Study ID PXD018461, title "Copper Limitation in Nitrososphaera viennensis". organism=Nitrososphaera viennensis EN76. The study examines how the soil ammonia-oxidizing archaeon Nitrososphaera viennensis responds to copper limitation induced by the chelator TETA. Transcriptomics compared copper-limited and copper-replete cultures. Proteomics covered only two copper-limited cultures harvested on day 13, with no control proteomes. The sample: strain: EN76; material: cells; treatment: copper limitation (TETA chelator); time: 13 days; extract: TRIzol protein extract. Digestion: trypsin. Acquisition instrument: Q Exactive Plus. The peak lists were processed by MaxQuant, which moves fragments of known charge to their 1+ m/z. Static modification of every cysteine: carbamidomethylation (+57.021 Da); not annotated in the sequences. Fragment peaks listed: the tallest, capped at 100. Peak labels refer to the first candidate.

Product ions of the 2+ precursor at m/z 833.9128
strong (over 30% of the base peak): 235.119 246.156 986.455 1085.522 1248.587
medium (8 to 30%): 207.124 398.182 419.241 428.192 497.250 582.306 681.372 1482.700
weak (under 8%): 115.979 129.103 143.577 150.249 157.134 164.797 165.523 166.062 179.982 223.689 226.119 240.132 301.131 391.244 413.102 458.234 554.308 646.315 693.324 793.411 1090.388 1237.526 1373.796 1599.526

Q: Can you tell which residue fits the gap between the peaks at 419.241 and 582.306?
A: Here the gap is 163.065, a match for tyrosine (Y) with its residue mass of 163.063.

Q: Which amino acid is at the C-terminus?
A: Arginine [R].

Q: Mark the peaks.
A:
m/z 157.134: a2
m/z 207.124: internal PH-CO
m/z 235.119: internal PH
m/z 246.156: y2
m/z 301.131: internal HY
m/z 391.244: a4
m/z 398.182: internal PHY
m/z 419.241: b4
m/z 458.234: y4
m/z 497.250: internal PHYV
m/z 554.308: a5
m/z 582.306: b5
m/z 646.315: y6
m/z 681.372: b6
m/z 693.324: y12 2+
m/z 986.455: y9
m/z 1085.522: y10
m/z 1248.587: y11
m/z 1482.700: y13

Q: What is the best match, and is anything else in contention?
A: ALPHYVPNETSPDAR, probability 99%